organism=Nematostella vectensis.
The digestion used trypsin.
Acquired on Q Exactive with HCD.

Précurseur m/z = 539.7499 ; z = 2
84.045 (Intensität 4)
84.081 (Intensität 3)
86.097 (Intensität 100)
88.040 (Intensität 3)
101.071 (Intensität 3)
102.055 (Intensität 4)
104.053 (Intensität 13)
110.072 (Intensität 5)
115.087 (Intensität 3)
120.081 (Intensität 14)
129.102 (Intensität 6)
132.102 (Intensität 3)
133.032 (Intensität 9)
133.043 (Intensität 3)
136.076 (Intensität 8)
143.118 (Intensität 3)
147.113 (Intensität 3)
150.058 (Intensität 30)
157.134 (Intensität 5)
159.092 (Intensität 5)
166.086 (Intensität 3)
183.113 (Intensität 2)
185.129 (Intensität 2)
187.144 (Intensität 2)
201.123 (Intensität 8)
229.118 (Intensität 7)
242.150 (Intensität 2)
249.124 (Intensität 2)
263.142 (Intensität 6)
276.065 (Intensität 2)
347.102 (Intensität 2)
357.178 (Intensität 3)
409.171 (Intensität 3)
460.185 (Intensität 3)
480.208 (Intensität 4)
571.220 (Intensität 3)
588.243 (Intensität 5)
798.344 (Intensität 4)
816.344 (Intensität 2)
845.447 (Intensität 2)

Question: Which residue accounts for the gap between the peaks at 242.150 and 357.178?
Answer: It works out to 115.028, which fits aspartate (D) (residue mass 115.027).

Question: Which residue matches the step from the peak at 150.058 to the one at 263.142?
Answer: The spacing comes out at 113.084. That corresponds to leucine or isoleucine (L/I), residue mass 113.084.

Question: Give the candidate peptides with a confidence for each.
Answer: QLDC[Carbamidomethyl]ALDLM - 99%

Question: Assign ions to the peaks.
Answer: 84.045 (imm. Q-NH3); 86.097 (imm. L/I); 88.040 (imm. D); 101.071 (a1); 104.053 (imm. M); 133.043 (imm. C(cam)); 150.058 (y1); 157.134 (internal AL-CO); 185.129 (internal AL); 201.123 (internal LD-CO); 229.118 (internal LD); 242.150 (b2); 263.142 (y2); 276.065 (internal DC[Carbamidomethyl]); 347.102 (internal DC[Carbamidomethyl]A); 357.178 (b3); 460.185 (internal LDC[Carbamidomethyl]A); 571.220 (b5-NH3); 588.243 (b5); 798.344 (b7-H2O)